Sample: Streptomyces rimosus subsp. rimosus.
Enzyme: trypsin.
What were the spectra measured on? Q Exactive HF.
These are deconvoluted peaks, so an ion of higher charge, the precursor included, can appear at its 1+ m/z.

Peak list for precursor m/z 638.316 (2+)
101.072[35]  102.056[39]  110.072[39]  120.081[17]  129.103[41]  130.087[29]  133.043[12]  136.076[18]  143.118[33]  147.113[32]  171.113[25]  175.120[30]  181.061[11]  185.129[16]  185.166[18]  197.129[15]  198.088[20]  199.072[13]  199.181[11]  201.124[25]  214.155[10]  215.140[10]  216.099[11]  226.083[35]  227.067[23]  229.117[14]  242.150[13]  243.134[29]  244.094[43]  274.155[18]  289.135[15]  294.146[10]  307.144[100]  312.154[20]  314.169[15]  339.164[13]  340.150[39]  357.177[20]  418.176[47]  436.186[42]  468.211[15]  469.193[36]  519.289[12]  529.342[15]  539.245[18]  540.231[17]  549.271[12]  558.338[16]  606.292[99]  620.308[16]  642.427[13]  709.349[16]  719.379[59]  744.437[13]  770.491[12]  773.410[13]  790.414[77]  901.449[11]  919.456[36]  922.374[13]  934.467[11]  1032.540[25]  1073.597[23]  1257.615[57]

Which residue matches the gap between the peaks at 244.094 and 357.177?
The gap comes to 113.083. The residue that fits is leucine or isoleucine (L/I), residue mass 113.084.

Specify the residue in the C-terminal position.
That is lysine (K).

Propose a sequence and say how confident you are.
  QDLEALGIEC(cam)K (99%)

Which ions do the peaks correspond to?
y1 at 147.11; y2 at 307.14; y3 at 436.19; y4 at 549.27; y5 at 606.29; y6 at 719.38; y7 at 790.41; y8 at 919.46; y9 at 1032.54; b2 at 244.09; b3 at 357.18; y1-H2O at 129.10; y1-NH3 at 130.09; y2-H2O at 289.14; y3-H2O at 418.18; y8-H2O at 901.45; b2-H2O at 226.08; b2-NH3 at 227.07; b3-H2O at 339.16; b3-NH3 at 340.15; b4-H2O at 468.21; b4-NH3 at 469.19; b5-H2O at 539.25; b5-NH3 at 540.23; b7-H2O at 709.35; a1 at 101.07; a2 at 216.10; LG-CO internal at 143.12; LG internal at 171.11; AL internal at 185.13; DL-CO internal at 201.12; LE-CO internal at 215.14; DL internal at 229.12; ALG internal at 242.15; LE internal at 243.13; LEA internal at 314.17; E immonium at 102.06; C(cam) immonium at 133.04